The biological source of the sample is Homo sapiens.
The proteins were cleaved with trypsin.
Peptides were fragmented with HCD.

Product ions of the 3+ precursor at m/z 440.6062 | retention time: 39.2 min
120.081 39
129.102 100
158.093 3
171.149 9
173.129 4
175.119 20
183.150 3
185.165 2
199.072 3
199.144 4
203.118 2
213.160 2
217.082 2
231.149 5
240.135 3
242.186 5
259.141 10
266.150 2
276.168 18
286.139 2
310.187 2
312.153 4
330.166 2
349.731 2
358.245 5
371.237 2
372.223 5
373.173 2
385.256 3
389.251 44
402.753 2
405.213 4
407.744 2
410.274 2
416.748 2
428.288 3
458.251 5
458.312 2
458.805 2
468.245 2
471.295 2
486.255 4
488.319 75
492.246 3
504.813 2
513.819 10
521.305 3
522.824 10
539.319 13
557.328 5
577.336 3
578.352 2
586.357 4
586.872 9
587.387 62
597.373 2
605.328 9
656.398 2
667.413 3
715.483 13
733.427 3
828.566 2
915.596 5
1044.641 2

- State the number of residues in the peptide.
  Residue count: 11.

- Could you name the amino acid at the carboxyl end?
  Arginine (R).

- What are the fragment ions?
  - 175.12: y(1) +R
- 389.25: y(3) +LT
- 488.32: y(4) +V
- 587.39: y(5) +V
- 715.48: y(6) +K
- 358.25: y(6)²⁺
- 828.57: y(7) +L
- 915.60: y(8) +S
- 586.87: y(10)²⁺ +KE
- 276.17: b(2) +FK
- 405.21: b(3) +E
- 492.25: b(4) +S
- 605.33: b(5) +L
- 733.43: b(6) +K
- 416.75: b(7)²⁺ +V
- 1044.64: b(9) +VL
- 522.82: b(9)²⁺
- 158.09: y(1)-NH3
- 371.24: y(3)-H2O
- 372.22: y(3)-NH3
- 471.30: y(4)-NH3
- 349.73: y(6)-NH3²⁺
- 578.35: y(10)-NH3²⁺
- 259.14: b(2)-NH3
- 407.74: b(7)-H2O²⁺
- 513.82: b(9)-H2O²⁺
- 577.34: a(5)
- 171.15: internal-VV-CO
- 185.17: internal-VL-CO
- 199.07: internal-ES-H2O
- 199.14: internal-VV
- 213.16: internal-VL
- 217.08: internal-ES
- 242.19: internal-LK
- 312.15: internal-ESL-H2O
- 330.17: internal-ESL
- 428.29: internal-SLKV
- 120.08: Imm-F

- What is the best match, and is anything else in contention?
  FKESLKVVLTR
Confidence: 99%
Alternative assignments: none

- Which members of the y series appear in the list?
  y1, y3, y4, y5, y6, y7, y8 and y10.

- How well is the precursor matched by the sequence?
  The m/z should be 440.6064 in theory, so the error is -0.4 ppm.

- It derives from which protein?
  Proto-oncogene Mas (MAS1, P04201), residues 291 to 301.

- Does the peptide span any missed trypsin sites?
  The sequence shows 2: after K2 and K6.